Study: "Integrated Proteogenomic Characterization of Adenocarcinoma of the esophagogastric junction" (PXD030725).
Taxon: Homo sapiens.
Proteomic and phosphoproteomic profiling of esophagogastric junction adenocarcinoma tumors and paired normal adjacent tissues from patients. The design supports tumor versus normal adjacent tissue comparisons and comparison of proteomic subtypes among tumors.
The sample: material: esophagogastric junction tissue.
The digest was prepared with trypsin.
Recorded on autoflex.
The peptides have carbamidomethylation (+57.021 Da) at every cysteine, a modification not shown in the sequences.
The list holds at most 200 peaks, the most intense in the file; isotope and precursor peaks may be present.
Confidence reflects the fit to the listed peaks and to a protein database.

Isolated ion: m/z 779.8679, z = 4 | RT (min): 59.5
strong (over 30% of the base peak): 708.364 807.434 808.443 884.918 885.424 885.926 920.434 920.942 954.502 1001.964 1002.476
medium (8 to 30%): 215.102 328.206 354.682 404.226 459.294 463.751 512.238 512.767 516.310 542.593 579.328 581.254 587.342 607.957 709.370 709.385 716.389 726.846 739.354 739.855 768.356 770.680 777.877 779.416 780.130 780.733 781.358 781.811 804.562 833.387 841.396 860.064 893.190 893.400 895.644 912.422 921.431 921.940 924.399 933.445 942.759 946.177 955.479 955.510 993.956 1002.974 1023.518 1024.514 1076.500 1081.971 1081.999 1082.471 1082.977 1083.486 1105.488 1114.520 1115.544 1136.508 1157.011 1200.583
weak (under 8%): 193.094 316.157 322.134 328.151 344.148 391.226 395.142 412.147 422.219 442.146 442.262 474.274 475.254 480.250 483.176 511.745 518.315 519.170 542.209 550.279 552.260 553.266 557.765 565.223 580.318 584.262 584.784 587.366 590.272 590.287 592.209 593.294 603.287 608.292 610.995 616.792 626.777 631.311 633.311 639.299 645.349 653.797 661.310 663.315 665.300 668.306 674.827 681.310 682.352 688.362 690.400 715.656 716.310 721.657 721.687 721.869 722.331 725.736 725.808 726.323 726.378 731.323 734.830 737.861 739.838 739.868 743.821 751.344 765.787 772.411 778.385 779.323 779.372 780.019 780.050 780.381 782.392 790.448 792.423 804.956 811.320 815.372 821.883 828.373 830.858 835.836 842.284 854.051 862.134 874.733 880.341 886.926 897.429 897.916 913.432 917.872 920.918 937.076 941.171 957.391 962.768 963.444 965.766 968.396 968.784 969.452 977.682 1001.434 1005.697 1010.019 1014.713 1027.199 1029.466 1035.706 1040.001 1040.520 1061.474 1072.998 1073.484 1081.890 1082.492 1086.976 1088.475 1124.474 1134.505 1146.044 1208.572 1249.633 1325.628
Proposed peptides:
- TIQHVEVFCYASQDLHEDVEEAGALQK, probability 99%
Modifications: only the fixed ones; Molecular formula: C135H206N36O47S; Mass error: -4.2 ppm; Cleavages seen: 17 of 26; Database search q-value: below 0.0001; Protein: Rab proteins geranylgeranyltransferase component A 1 (CHM, P24386); Residues: 94-120; Residues the ladder does not order: T1-H4, Q13-L15, H16-E17, A24-K27
Labelled peaks: 215.10 is int DV; 354.68 is b6^2+; 404.23 is b7^2+; 442.26 is y4-NH3; 459.29 is y4; 463.75 is y9-H2O^2+; 475.25 is int VEVF; 480.25 is b4; 516.31 is y5; 557.77 is b9^2+; 579.33 is b5; 587.34 is y6; 590.29 is y16^3+; 639.30 is b10^2+; 663.32 is y12^2+; 668.31 is y18^3+; 674.83 is b11^2+; 708.36 is b6; 709.37 is b6 iso1; 716.39 is y7; 721.66 is y19^3+; 768.36 is y14-H2O^2+; 770.68 is y20^3+; 807.43 is b7; 808.44 is b7 iso1; 830.86 is b14-H2O^2+; 841.40 is y15^2+; 884.92 is y16^2+; 885.42 is y16^2+ iso1; 885.93 is y16^2+ iso2; 920.43 is y17^2+; 920.94 is y17^2+ iso1; 954.50 is b8; 955.51 is b8 iso1; 1001.96 is y18^2+; 1029.47 is b17^2+; 1073.48 is y19-NH3^2+; 1082.00 is y19^2+; 1082.49 is y19^2+ iso1; 1086.98 is b18^2+; 1114.52 is b9; 1136.51 is b19^2+; 1325.63 is y12